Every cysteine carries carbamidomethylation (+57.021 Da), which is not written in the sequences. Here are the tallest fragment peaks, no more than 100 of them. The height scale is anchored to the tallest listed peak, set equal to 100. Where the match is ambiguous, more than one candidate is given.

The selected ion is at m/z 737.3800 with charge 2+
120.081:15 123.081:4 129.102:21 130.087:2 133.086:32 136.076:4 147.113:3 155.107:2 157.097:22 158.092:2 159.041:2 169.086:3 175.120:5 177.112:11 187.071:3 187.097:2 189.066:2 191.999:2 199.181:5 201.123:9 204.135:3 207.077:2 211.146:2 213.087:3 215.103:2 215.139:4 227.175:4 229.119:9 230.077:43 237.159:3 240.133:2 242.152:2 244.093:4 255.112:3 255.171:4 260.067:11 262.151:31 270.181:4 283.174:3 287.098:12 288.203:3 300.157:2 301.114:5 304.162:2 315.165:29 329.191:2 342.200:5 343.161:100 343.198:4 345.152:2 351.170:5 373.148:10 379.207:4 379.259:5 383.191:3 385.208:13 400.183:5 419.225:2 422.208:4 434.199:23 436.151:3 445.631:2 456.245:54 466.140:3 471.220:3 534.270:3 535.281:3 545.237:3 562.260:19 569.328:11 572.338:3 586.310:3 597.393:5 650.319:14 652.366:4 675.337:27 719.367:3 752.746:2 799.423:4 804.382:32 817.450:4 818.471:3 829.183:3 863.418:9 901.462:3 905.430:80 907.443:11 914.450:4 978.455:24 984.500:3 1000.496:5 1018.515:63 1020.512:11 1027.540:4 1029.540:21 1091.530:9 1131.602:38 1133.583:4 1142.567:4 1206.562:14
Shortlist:
- (+43.01)-GEILLTELQGDSR | 0.99
Elemental formula: C61H104N18O24 | Calculated monoisotopic mass: 1472.7471 Da | Precursor mass error: -1.1 ppm | Explained intensity: 56% | Neutral mass: 1472.745 Da | Order taken from the database: G1-E2, G10-D11
Ions assigned: y(1)-NH3 = 158.092; y(1) = 175.120; int(IL-CO) = 199.181; int(LT) = 215.139; int(IL) = 227.175; b(2) = 230.077; int(LQ) = 242.152; y(2) = 262.151; int(QGD) = 301.114; a(3) = 315.165; b(3) = 343.161; y(4) = 434.199; b(4) = 456.245; y(5) = 562.260; b(5) = 569.328; b(6)-H2O = 652.366; y(6) = 675.337; b(7) = 799.423; y(7) = 804.382; y(8) = 905.430; y(9)-H2O = 1000.496; y(9) = 1018.515; y(10) = 1131.602

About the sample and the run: Sample organism: Homo sapiens. Experimental condition: run type: fraction series; strain: HEK293; material: cells; fraction: 02. Proteins were digested with trypsin. The method of fragmentation was HCD.